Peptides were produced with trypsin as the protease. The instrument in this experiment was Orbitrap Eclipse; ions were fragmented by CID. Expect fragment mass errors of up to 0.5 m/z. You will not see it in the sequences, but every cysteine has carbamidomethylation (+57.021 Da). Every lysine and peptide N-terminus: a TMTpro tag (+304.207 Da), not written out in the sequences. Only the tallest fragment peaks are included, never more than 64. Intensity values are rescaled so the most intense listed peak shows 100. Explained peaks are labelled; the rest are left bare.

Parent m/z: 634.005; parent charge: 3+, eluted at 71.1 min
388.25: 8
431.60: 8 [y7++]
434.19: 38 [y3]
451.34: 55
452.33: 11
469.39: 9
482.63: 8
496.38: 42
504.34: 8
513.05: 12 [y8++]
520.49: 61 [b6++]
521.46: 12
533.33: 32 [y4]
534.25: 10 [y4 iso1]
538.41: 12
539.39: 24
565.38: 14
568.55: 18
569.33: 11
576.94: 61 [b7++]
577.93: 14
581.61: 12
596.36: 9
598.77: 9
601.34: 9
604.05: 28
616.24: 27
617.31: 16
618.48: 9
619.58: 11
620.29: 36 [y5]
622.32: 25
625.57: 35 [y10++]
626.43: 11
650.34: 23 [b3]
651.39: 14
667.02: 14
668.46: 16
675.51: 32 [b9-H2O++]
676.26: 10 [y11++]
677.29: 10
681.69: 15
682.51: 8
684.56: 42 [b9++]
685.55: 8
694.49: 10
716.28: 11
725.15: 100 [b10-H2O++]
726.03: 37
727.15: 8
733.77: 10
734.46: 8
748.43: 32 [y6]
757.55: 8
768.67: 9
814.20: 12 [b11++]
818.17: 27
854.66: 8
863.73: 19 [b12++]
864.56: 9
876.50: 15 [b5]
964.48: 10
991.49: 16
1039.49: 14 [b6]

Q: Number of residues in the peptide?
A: Length: 13 residues.

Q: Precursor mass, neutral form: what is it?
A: It is 1898.993 Da, since (m/z − 1.00728) × 3 gives that value.

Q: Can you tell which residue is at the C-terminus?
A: The residue is arginine (R).

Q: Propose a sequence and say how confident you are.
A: MITPEYLQSVCVR
Posterior probability: 0.99
Other contenders: none in contention

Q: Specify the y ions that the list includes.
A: y3, y4, y5, y6, y7, y8, y10 and y11.

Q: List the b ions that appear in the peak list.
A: b3, b5, b6, b7, b9, b11 and b12.

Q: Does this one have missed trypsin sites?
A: It has none.

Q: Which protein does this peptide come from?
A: LisH domain-containing protein ARMC9 (ARMC9, Q7Z3E5), residues 260 to 272.